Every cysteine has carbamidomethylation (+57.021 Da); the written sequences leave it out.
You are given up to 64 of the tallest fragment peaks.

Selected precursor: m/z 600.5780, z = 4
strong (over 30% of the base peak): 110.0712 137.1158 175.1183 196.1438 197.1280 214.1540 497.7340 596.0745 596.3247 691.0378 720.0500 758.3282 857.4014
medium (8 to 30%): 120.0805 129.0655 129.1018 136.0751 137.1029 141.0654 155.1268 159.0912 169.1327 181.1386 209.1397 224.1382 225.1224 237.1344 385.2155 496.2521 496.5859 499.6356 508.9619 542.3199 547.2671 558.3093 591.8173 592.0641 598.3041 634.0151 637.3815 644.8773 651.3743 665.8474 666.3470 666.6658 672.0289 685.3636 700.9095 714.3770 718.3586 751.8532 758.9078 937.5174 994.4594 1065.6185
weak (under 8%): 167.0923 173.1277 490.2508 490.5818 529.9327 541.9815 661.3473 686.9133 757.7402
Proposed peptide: QLSGNNIRPVVKVHVCGQTHR (almost certain)
PTMs: only the fixed ones | Calculated monoisotopic mass: 2398.2764 Da | Mass error: +2.7 ppm | Intensity explained: 61% | Cleavages seen: 13 of 20 | Species: Homo sapiens | Measured neutral mass: 2398.283 Da | Residues whose order the peaks leave open: N6-I7, P9-K12, G17-H20
Annotated peaks:
* 175.1183 = y1
* 598.3041 = y5
* 758.3282 = y6
* 857.4014 = y7
* 994.4594 = y8
* 497.7340 = y8²⁺
* 547.2671 = y9²⁺
* 758.9078 = y13²⁺
* 558.3093 = y14³⁺
* 634.0151 = y16³⁺
* 672.0289 = y17³⁺
* 691.0378 = y18³⁺
* 720.0500 = y19³⁺
* 757.7402 = y20³⁺
* 224.1382 = b2-H2O
* 225.1224 = b2-NH3
* 644.8773 = b12-H2O²⁺
* 214.1540 = a2
* 596.0745 = precursor-H2O⁴⁺
* 596.3247 = precursor-NH3⁴⁺
* 169.1327 = int(PV-CO)
* 197.1280 = int(PV)
* 209.1397 = int(VH-CO)
* 237.1344 = int(VH)
* 110.0712 = imm. H

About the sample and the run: Organism: Homo sapiens. Experimental condition: material: primary proximal tubular epithelial cells; method: SILAC spike-in (heavy reference), Q Exactive. Frag. method: HCD.